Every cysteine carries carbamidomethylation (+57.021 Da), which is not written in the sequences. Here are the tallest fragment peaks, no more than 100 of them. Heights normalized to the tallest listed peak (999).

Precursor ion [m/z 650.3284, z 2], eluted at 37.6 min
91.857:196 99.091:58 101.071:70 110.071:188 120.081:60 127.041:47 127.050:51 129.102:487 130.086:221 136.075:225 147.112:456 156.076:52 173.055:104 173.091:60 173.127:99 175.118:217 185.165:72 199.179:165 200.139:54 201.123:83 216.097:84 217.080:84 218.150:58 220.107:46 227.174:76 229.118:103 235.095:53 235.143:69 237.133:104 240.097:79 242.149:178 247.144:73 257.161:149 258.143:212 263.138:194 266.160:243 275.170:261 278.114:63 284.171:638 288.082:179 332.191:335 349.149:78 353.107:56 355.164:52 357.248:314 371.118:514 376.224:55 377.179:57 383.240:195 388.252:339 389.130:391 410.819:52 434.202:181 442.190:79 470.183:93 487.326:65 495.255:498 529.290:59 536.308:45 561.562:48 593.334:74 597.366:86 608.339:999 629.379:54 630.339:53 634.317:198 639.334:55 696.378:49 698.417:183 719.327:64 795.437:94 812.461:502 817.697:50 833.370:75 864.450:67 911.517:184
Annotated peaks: y2 at 284.171, b4-H2O at 371.118, y7 at 812.461, y1-H2O at 129.102, y1 at 147.112, b4 at 389.130, y2-H2O at 266.160, y1-NH3 at 130.086, y3 at 383.240, imm H at 110.071, y8 at 911.517, y6 at 698.417, b3 at 288.082, b2 at 173.055, y7-NH3 at 795.437, b5-H2O at 470.183, y5 at 597.366
Putative peptide: DGDTVNTTLVHK (99%)
Precursor mass error: -3.4 ppm | Intensity explained: 39% | Bond coverage: 9 of 11 | Organism: Saccharomyces cerevisiae

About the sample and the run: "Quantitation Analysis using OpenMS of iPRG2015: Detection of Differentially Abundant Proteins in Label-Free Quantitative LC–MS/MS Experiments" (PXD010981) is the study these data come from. Source species: Saccharomyces cerevisiae. The protease used was trypsin. Acquisition details: instrument Q Exactive, fragmentation HCD.